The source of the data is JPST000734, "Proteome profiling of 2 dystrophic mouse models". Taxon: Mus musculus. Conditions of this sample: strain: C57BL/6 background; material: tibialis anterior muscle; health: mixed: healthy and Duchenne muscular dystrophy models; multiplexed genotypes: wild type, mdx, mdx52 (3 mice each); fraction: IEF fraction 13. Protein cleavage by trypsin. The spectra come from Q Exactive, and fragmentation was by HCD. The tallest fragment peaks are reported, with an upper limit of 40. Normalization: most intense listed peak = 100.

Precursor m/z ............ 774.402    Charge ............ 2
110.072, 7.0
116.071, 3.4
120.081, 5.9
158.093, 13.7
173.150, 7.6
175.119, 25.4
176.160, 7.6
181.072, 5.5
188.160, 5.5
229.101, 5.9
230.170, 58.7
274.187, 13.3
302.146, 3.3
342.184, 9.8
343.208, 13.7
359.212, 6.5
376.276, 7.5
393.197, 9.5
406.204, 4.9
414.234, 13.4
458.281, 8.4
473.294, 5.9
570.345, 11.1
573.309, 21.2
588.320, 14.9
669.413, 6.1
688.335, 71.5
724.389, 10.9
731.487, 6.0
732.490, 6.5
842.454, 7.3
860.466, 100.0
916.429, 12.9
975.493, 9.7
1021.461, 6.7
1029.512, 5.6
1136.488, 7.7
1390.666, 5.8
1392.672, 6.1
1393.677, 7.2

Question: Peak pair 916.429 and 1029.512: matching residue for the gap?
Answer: Delta = 113.083; match: leucine or isoleucine (L/I) (residue mass 113.084).

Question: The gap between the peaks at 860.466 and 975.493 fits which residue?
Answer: The step is 115.027; aspartate (D) has residue mass 115.027 and matches it.

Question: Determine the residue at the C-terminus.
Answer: R = arginine.

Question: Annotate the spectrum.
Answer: 175.12 [y1+ +R], 406.20 [y4+ +SSG], 860.47 [y8+], 975.49 [y9+ +D], 458.28 [b1+ +[TMT6plex]-K[Succinyl]], 573.31 [b2+ +D], 688.34 [b3+ +D], 916.43 [b5+ +PM], 1029.51 [b6+ +L], 158.09 [y1-NH3+], 302.15 [y3-NH3+], 842.45 [y8-H2O+], 229.10 [internal-PM], 342.18 [internal-PML], 230.17 [tag ion]

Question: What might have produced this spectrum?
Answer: [TMT6plex]-K[Succinyl]DDPMLLSSGR
ID confidence: very likely

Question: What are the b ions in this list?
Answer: b1, b2, b3, b5 and b6.

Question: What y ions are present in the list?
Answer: y1, y4, y8 and y9.